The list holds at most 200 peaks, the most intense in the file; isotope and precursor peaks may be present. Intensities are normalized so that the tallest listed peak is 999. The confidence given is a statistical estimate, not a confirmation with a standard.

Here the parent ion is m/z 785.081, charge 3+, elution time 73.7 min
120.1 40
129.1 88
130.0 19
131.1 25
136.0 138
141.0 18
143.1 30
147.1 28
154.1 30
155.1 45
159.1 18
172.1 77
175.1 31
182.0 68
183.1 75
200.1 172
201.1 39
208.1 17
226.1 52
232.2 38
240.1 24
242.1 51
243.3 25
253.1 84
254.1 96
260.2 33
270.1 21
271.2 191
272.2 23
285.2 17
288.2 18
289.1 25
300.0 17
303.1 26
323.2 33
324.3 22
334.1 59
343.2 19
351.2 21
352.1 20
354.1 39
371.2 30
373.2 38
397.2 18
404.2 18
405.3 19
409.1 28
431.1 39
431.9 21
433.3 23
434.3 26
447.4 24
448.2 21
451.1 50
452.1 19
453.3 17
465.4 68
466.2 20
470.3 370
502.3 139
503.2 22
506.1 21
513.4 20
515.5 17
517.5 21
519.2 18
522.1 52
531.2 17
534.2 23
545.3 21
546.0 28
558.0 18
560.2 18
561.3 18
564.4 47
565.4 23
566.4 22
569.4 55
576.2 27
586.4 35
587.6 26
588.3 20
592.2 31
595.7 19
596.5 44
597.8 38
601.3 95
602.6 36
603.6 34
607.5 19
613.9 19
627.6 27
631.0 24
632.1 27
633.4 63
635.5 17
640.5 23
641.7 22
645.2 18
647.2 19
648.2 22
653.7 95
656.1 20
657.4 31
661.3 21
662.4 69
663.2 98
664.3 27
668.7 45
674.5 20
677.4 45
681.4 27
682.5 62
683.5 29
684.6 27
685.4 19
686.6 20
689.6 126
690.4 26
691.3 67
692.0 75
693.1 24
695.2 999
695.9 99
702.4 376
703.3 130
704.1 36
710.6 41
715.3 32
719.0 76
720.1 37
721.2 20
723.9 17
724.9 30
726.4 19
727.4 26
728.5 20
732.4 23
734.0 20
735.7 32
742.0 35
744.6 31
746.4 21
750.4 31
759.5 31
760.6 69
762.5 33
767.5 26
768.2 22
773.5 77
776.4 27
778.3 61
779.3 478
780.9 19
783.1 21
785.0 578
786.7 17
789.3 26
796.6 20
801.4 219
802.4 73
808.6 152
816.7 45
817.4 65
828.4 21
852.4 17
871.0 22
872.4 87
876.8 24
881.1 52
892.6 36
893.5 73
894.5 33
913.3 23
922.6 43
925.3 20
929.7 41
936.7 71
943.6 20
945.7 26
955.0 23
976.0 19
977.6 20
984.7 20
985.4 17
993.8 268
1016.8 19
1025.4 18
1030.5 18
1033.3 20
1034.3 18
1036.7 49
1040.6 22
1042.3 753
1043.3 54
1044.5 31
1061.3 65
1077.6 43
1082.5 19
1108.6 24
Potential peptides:
#1 QAAPPQQIVDDFNKVTVAQQR (confidence 99%)
Mods: none
Theoretical neutral mass: 2352.2186 Da
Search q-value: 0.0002
Protein match: Protease modulator HflK (N4G62_08620, A0ABU5LQ82)
Observed mass: 2352.221 Da
Stretches of unproven order: Q1-A2, P5-D10, D11-K14, A18-Q20
Peak annotations: 120.1 imm F, 136.0 b3 2+, 175.1 y1, 200.1 b2, 253.1 b3-H2O, 254.1 b3-NH3, 271.2 b3, 502.3 y4, 503.2 y4 isotope, 601.3 y5, 653.7 y11 2+, 695.2 y18 3+, 702.4 y6, 779.3 prec-H2O 3+, 801.4 y7, 802.4 y7 isotope, 872.4 y15-NH3 2+ or y15-H2O 2+, 993.8 y17 2+, 1042.3 y18 2+

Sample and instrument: The study covers Rhizobium sp. Leaf68 and Sphingomonas sp. Leaf257. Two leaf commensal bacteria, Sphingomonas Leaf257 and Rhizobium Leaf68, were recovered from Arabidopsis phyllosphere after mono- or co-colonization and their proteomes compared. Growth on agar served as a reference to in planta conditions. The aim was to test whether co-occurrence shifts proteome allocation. Protease: trypsin. For these measurements the instrument was Orbitrap Fusion and fragmentation was done by HCD. Fragment masses are of low resolution, good to about 0.5 m/z.